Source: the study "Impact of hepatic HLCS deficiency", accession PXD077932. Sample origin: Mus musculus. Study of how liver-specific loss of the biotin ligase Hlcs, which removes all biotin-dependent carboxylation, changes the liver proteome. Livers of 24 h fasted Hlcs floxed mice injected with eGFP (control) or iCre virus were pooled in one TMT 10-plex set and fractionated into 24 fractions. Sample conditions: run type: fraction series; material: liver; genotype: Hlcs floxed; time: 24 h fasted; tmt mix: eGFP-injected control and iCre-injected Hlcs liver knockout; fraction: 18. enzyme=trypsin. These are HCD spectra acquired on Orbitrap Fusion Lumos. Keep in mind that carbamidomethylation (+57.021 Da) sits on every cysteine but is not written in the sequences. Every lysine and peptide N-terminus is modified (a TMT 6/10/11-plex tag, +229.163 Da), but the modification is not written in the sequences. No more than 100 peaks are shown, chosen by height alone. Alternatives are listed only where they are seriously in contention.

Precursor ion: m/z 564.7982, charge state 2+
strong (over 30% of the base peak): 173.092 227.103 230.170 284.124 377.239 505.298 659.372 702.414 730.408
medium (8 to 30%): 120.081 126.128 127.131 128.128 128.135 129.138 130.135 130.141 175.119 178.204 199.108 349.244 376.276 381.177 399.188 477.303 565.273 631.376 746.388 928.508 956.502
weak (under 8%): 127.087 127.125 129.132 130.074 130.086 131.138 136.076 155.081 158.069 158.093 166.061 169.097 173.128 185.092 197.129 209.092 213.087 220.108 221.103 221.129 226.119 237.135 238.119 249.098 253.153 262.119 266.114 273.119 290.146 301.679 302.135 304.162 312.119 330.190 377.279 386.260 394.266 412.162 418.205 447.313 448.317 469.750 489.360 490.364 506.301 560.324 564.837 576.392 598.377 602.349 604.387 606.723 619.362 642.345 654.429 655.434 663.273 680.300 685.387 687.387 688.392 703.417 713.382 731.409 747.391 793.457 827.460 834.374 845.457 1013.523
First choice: FQPGAPEGP
Confidence: 99%
Close rivals: none close
Elemental formula: C49[13C]4H78N11[15N]O15
Calculated mass: 1127.5814 Da
Share of listed intensity explained: 77%
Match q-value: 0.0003
Measured neutral mass: 1127.582 Da
Order not fixed by the main ion series: none
Peak assignments: 173.09: y2 +GP | 302.14: y3 +E | 399.19: y4 +P | 377.24: b1 +F | 505.30: b2 +Q | 602.35: b3 +P | 659.37: b4 +G | 730.41: b5 +A | 827.46: b6 +P | 956.50: b7 +E | 1013.52: b8 +G | 155.08: y2-H2O | 284.12: y3-H2O | 381.18: y4-H2O | 642.35: b4-NH3 | 713.38: b5-NH3 | 349.24: a1 | 477.30: a2 | 631.38: a4 | 702.41: a5 | 928.51: a7 | 169.10: int AP | 199.11: int PE-CO | 209.09: int PE-H2O | 226.12: int QP | 227.10: int PE | 120.08: imm. F | 230.17: intact tag | 126.13: tag reporter | 127.13: tag reporter | 127.13: tag reporter | 128.13: tag reporter | 128.14: tag reporter | 129.13: tag reporter | 129.14: tag reporter | 130.14: tag reporter | 130.14: tag reporter | 131.14: tag reporter | 506.30: b2 isotope | 703.42: a5 isotope | 731.41: b5 isotope